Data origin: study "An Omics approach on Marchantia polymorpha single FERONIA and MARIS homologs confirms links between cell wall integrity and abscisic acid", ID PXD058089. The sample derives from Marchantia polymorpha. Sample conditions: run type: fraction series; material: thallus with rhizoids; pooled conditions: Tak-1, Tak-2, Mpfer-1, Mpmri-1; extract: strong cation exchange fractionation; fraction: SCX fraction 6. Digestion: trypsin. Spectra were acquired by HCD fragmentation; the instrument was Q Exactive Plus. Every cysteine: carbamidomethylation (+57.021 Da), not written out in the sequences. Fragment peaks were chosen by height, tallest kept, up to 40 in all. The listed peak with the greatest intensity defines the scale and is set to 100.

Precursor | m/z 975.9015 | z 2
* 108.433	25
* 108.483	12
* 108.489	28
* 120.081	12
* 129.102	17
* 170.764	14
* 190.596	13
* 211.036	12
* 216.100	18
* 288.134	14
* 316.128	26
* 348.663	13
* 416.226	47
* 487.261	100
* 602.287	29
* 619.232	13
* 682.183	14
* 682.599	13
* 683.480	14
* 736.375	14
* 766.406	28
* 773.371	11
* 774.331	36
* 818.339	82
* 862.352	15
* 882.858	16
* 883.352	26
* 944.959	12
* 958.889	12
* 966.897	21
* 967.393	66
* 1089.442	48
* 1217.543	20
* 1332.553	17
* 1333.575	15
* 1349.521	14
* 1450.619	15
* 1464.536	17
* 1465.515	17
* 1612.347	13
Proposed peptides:
1. WESTDDKDAEGDDAPSGR - 99%
Matched intensity: 64% | Bond coverage: 9 of 17 | From protein: Small ribosomal subunit protein uS5c (AXG93_4346s1010, A0A176WU79) | Protein's organism: Marchantia polymorpha | Stretches of unproven order: S3-D5, D8-E10, G11-D12, P15-R18
Assignments: 288.134 is a2, 316.128 is b2, 416.226 is y4, 487.261 is y5, 602.287 is y6, 619.232 is b5, 774.331 is y8, 818.339 is y16^2, 862.352 is b7, 882.858 is y17^2, 883.352 is y17^2 iso1, 966.897 is precursor-18^2, 967.393 is precursor-17^2, 1089.442 is y11, 1217.543 is y12, 1332.553 is y13, 1349.521 is b12, 1464.536 is b13